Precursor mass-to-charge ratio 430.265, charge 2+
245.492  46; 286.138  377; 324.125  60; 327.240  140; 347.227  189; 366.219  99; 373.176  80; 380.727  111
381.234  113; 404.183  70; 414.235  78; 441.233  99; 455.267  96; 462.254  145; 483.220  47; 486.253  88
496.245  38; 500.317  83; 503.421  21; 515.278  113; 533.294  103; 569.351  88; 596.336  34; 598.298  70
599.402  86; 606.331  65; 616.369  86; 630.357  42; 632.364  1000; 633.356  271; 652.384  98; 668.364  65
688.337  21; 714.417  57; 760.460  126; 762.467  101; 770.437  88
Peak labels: int. VAD at 286.138 | b3 at 327.240 | y3 at 347.227 | y7++ at 380.727 | int. KVAD at 414.235 | y4 at 462.254 | y5-H2O at 515.278 | y5 at 533.294 | y6 at 632.364 | y7 at 760.460
Peptide: VKVADISK
ID confidence: 99%
Not ruled out: none found
Chemical formula: C38H70N10O12; Theoretical neutral mass: 858.5175 Da; Share of listed intensity explained: 53%

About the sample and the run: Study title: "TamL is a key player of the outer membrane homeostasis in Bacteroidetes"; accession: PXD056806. Sample source (organism): Flavobacterium johnsoniae. Conditions of this sample: medium: CYE medium. Proteolysis was carried out with trypsin. Run on timsTOF Pro.